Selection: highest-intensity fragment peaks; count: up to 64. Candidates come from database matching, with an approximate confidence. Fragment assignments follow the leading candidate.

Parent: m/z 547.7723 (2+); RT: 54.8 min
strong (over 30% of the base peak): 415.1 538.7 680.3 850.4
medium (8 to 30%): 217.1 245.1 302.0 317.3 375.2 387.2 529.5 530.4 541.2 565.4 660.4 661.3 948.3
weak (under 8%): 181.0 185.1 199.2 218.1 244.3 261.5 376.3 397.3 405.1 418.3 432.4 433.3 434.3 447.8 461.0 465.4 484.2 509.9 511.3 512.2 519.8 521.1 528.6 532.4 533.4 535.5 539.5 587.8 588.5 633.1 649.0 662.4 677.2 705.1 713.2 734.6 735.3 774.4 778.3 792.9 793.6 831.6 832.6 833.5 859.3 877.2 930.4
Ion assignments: 217.1 a2; 245.1 b2; 302.0 b3; 317.3 y3; 387.2 a4; 415.1 b4; 418.3 y4; 512.2 b5-H2O; 538.7 parent-H2O^2+; 565.4 y5; 677.2 b6; 680.3 y6; 778.3 b7; 850.4 y8; 859.3 b8-H2O; 877.2 b8; 930.4 b9-H2O; 948.3 b9
Best match: DEGLDFTVAK - firm
Modified residues: none | Molecular formula: C48H75N11O18 | Calculated mass: 1093.5292 Da | Share of listed intensity explained: 63% | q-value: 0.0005 | From protein: Pyruvate:ferredoxin oxidoreductase (SAMN02745229_01393, A0A1M5XY24) | Position in protein: 625-634 | Stretches of unproven order: D1-E2

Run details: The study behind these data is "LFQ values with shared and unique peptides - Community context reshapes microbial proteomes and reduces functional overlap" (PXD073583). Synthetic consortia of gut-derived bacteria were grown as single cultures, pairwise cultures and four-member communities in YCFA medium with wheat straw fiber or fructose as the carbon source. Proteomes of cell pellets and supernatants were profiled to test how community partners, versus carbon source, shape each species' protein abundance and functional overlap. Experimental condition: medium: YCFA medium. The sample was digested using trypsin. Dissociation method: CID. Fragments were measured at unit resolution, so match them within 0.5 m/z.